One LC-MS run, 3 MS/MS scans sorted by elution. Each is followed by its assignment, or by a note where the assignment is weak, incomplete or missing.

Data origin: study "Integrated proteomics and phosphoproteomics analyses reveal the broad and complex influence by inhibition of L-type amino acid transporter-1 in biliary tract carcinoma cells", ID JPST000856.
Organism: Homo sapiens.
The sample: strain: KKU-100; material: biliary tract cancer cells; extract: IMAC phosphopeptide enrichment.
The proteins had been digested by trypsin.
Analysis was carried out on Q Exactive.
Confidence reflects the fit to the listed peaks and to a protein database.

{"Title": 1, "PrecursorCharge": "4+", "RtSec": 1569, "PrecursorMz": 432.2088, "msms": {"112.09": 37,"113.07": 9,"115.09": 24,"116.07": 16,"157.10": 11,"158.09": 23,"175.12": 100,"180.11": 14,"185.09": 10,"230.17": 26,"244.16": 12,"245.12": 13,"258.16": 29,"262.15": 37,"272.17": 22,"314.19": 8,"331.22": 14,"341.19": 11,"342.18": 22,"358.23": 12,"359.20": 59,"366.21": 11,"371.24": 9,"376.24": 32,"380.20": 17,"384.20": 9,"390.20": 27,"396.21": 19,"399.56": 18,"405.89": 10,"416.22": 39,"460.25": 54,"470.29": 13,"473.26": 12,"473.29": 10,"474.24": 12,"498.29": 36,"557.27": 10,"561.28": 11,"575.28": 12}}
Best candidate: [TMT6plex]-ERPSS[Phospho]REDTPSR
ID confidence: 75%
Alternatives: [TMT6plex]-ERPS[Phospho]SREDTPSR (20%)
The peaks do not settle the modification site.
Peak assignments, taking the likeliest candidate: 175.12 y1, 262.15 y2, 359.20 y3, 180.11 y3^2, 460.25 y4, 575.28 y5, 258.16 b2^2, 158.09 y1-NH3, 245.12 y2-NH3, 341.19 y3-H2O, 342.18 y3-NH3, 557.27 y5-H2O, 498.29 b2-NH3, 331.22 a1, 157.10 PS-CO internal, 185.09 PS internal, 112.09 immonium R-NH3, 230.17 whole tag

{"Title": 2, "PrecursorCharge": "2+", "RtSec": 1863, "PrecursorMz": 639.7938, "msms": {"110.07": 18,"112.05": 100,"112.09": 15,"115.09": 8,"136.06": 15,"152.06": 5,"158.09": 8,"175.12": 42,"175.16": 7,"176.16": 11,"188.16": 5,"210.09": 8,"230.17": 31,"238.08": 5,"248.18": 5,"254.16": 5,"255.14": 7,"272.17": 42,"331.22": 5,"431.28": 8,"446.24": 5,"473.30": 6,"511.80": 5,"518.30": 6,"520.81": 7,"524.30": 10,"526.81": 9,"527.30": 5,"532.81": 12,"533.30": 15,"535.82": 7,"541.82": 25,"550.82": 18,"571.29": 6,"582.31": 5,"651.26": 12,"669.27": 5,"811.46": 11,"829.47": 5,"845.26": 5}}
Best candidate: [TMT6plex]-SRS[Phospho]LSS[Phospho]PR
ID confidence: 25%
Alternatives: [TMT6plex]-SRSLS[Phospho]S[Phospho]PR (20%); [TMT6plex]-S[Phospho]RSLSS[Phospho]PR (5%); other (50%)
The peaks do not settle the modification site.
Peak assignments, taking the likeliest candidate: 175.12 y1, 272.17 y2, 473.30 b2, 158.09 y1-NH3, 254.16 y2-H2O, 255.14 y2-NH3, 112.09 immonium R-NH3, 230.17 whole tag

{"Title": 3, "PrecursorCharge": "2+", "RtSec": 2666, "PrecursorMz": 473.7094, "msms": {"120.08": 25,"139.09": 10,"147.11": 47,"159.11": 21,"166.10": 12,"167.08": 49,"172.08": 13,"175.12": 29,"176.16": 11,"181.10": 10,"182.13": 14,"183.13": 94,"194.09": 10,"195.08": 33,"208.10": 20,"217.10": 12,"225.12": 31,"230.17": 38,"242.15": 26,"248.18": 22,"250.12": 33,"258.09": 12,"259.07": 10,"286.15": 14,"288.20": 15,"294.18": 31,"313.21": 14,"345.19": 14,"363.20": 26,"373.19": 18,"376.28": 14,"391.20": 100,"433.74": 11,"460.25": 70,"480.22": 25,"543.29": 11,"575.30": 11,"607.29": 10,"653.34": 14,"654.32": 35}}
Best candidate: no reliable match